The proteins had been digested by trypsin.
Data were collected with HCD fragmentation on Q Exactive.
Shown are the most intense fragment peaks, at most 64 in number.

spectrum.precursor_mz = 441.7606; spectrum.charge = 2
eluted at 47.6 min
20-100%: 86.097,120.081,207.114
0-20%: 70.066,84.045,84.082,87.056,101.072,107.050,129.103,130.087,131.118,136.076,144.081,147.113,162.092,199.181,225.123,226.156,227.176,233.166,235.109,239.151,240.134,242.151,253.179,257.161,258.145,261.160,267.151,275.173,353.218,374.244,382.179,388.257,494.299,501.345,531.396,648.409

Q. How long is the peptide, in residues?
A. 7 residues.

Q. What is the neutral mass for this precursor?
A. It comes to 881.507 Da, via (m/z − 1.00728) × 2.

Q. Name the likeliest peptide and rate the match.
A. SFFLLQK
Estimated probability: 0.99
Alternatives: none in contention

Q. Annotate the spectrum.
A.
207.114 → a2+
120.081 → immonium F
86.097 → immonium L/I
648.409 → y5+
261.160 → FL internal
233.166 → FL-CO internal
235.109 → b2+
388.257 → y3+
129.103 → y1-H2O+
275.173 → y2+
258.145 → y2-NH3+
501.345 → y4+
147.113 → y1+
257.161 → y2-H2O+
242.151 → LQ internal
101.072 → immonium Q
84.082 → immonium K-NH3
374.244 → FLL internal
130.087 → y1-NH3+
382.179 → b3+
227.176 → LL internal
84.045 → immonium Q-NH3
199.181 → LL-CO internal

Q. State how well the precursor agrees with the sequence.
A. The error is +6.3 ppm, given a calculated m/z of 441.7578.

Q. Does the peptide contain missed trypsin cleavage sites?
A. Missed sites: 0.